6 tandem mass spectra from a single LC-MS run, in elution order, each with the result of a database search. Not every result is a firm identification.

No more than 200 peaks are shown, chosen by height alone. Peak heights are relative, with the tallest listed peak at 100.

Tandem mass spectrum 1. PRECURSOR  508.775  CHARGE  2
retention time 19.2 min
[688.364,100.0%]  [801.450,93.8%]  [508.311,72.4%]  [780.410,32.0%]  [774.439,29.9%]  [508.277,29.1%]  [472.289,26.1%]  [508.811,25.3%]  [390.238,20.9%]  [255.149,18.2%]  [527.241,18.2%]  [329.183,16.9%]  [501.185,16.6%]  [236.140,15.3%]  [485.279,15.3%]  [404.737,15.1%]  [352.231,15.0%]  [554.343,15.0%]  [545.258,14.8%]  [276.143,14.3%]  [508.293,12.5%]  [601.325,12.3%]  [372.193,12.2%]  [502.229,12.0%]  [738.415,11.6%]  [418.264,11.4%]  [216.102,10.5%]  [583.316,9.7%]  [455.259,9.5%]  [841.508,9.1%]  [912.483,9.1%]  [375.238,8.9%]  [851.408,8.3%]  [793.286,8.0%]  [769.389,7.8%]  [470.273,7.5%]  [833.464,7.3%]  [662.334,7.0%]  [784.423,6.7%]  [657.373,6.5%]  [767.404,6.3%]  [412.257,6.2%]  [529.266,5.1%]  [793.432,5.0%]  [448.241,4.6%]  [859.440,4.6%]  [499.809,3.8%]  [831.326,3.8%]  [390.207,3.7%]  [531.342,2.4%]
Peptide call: SQISEPSLR - very likely
Identified fragments: b3 329.183, y3 375.238, y4-17 455.259, y4 472.289, b5 545.258, y5-18 583.316, y6 688.364, y7-17 784.423, y7 801.450, y8-17 912.483

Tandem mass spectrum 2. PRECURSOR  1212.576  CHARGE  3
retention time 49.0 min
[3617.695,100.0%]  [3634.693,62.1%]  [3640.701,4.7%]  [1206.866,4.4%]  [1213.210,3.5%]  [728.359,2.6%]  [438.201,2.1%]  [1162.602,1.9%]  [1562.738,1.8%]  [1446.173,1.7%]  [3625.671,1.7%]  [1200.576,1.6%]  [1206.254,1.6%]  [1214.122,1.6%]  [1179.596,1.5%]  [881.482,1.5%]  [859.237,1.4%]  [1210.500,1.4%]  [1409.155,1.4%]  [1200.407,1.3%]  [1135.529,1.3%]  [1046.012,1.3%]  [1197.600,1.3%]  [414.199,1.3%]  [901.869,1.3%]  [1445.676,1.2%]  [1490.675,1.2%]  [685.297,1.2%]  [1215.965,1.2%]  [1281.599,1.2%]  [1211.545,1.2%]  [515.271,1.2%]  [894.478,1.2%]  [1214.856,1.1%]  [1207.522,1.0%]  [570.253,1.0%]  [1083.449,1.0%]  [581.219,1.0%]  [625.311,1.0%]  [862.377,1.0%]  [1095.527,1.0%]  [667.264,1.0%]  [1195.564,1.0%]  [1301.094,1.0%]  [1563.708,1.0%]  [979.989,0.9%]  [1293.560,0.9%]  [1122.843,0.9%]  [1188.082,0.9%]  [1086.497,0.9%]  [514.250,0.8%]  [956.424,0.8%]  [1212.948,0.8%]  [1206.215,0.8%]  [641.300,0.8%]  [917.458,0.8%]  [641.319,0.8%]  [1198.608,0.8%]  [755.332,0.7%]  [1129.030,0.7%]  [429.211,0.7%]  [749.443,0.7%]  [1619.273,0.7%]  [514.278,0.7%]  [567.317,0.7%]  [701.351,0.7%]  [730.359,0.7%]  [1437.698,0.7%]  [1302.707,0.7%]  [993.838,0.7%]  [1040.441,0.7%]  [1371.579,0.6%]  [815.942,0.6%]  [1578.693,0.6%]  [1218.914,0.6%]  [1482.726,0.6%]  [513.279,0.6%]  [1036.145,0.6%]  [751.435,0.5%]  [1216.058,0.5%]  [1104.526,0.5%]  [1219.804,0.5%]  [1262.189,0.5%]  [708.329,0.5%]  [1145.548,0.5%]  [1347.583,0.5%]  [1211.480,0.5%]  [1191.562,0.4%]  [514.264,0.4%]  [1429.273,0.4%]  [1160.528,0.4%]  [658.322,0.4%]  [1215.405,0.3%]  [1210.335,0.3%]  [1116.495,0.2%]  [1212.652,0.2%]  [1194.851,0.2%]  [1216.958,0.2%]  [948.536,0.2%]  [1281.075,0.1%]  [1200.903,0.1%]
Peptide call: unidentified

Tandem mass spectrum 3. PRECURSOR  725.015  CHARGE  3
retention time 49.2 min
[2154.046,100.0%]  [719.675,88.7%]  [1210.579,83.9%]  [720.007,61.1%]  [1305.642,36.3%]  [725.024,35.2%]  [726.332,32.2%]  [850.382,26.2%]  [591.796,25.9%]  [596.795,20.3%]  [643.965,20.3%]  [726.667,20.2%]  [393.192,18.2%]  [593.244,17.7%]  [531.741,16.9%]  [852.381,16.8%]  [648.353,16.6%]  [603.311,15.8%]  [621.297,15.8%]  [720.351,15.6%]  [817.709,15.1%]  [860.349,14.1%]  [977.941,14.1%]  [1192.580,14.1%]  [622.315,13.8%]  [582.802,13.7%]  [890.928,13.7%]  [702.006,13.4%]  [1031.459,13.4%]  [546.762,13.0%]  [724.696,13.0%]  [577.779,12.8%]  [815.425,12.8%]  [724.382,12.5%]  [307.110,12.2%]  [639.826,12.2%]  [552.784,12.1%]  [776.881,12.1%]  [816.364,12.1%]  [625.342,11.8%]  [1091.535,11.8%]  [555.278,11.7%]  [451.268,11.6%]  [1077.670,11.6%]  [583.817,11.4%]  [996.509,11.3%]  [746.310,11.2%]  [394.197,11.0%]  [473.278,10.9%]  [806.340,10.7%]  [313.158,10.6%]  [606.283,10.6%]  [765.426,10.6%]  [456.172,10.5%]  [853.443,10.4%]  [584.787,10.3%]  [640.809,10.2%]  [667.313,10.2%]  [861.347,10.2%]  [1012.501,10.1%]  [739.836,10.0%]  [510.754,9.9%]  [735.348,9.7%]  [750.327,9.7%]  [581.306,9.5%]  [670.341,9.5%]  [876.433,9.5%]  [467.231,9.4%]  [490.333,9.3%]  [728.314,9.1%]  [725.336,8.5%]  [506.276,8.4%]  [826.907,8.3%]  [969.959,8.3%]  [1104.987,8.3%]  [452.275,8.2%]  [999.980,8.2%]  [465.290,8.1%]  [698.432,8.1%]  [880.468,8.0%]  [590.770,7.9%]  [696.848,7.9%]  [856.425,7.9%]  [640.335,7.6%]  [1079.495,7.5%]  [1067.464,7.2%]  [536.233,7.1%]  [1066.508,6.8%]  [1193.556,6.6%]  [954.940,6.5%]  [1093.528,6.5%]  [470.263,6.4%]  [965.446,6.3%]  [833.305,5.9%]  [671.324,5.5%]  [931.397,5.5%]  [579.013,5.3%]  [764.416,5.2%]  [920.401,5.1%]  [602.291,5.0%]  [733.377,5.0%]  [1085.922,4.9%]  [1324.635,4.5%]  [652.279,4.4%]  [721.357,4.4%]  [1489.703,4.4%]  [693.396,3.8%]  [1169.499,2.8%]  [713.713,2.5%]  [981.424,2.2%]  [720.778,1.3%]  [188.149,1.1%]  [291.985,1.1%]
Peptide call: no peptide assigned

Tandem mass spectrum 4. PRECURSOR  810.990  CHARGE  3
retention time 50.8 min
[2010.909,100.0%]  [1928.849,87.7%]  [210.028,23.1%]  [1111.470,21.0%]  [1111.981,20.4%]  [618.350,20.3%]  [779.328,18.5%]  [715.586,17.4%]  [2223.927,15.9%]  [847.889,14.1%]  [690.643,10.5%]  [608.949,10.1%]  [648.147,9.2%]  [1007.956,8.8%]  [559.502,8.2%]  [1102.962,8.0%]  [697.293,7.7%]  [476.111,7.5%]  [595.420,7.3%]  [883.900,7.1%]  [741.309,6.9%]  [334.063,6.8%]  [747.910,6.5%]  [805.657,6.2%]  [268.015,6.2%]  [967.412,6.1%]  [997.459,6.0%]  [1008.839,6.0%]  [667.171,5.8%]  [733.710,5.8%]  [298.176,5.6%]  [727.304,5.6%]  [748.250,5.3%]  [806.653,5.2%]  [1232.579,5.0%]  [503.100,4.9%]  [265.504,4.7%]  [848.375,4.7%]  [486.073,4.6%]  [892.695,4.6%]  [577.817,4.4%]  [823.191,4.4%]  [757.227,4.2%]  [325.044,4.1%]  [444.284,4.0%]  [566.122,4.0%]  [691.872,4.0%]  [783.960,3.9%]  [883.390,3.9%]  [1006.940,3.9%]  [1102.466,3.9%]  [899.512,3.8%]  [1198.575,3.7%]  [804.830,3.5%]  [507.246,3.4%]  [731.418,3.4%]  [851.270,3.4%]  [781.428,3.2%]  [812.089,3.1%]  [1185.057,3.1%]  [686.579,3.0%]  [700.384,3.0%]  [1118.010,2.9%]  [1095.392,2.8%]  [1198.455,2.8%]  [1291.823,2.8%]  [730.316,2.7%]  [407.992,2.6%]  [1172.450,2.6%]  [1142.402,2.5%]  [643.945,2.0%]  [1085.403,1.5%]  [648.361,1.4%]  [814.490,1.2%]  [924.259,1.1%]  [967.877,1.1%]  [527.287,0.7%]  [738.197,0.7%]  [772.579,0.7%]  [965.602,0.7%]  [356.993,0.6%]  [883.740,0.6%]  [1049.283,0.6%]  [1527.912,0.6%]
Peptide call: no confident match

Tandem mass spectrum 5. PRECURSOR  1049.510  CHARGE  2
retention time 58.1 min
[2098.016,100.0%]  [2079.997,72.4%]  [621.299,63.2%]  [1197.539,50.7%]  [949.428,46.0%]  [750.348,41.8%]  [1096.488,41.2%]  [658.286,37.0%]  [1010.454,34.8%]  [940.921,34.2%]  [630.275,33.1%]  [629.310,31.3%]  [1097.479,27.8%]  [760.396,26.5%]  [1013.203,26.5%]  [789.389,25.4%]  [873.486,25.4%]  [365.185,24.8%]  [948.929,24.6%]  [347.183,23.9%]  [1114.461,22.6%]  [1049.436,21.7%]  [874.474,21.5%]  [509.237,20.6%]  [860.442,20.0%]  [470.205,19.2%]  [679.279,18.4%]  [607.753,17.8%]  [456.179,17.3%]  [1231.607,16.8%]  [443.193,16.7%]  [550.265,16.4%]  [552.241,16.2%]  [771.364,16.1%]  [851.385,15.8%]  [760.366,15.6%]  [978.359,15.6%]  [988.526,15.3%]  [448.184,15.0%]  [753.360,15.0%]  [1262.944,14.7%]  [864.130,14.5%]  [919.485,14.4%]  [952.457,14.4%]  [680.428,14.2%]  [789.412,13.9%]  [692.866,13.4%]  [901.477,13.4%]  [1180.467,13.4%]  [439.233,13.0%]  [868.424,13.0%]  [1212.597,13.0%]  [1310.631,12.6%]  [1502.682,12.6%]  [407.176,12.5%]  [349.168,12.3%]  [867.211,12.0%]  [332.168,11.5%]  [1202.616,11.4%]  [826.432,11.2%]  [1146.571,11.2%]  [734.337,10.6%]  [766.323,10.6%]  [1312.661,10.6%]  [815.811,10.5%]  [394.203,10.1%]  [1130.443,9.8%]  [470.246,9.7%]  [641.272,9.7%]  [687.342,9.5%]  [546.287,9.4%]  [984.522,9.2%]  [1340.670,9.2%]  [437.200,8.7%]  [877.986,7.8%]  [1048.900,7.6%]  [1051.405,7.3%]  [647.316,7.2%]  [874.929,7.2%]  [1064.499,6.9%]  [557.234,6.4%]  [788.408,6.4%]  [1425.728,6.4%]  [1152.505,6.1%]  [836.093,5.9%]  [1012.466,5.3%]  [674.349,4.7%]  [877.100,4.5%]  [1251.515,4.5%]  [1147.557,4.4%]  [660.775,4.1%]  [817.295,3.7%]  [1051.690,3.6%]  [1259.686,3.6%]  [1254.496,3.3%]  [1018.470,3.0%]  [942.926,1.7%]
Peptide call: no confident match

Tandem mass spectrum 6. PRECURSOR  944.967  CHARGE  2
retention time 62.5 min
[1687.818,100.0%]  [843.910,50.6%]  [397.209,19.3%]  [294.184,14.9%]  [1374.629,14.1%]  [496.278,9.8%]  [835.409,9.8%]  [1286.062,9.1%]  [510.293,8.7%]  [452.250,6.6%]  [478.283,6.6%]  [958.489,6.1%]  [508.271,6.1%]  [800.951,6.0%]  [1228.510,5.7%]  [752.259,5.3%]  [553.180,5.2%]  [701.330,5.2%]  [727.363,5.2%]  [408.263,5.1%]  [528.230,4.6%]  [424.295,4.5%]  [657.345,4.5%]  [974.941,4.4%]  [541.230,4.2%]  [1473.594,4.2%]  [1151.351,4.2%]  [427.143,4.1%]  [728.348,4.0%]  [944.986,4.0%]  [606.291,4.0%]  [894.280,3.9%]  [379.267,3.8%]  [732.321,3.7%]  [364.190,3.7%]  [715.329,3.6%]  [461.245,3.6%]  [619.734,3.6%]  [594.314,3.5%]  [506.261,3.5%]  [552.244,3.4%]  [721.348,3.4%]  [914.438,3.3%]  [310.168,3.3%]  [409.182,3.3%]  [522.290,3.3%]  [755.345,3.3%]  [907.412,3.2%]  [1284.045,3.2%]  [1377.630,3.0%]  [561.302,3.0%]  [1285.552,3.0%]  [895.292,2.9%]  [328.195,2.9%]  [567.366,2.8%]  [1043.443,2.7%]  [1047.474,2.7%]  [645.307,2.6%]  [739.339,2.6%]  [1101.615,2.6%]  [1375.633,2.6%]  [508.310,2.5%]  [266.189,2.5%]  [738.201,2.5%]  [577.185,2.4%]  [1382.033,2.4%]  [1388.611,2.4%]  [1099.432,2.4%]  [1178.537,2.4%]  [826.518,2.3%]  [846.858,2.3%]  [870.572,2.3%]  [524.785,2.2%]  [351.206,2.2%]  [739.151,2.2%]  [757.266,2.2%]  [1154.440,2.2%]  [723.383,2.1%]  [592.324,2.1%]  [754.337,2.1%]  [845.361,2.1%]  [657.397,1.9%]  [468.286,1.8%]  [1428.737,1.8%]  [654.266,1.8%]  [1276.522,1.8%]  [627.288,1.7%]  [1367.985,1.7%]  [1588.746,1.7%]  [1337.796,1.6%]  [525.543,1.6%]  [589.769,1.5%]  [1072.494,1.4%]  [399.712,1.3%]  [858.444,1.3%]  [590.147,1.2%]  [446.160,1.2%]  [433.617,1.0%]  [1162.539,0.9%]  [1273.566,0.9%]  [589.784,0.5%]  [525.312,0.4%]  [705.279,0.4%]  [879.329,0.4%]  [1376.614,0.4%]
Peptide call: none found

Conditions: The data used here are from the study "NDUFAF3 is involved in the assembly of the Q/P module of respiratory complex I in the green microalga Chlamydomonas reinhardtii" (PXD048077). Derived from Chlamydomonas reinhardtii. The study asks how mitochondrial complex I, including the ferredoxin bridge and carbonic anhydrase domain, is assembled in Chlamydomonas reinhardtii, focusing on the assembly factor NDUFAF3. Mitochondria from a strain with C-terminally 3xFLAG-tagged NDUFAF3 were used for anti-FLAG immunoprecipitations, compared with wild-type mitochondria. Protein G immunoprecipitations with or without TYKY antibodies were also run, and interacting proteins were identified by mass spectrometry. Experimental condition: material: purified mitochondria; extract: immunoprecipitation eluate. Proteins were subjected to digestion with trypsin. Instrument used: Q Exactive.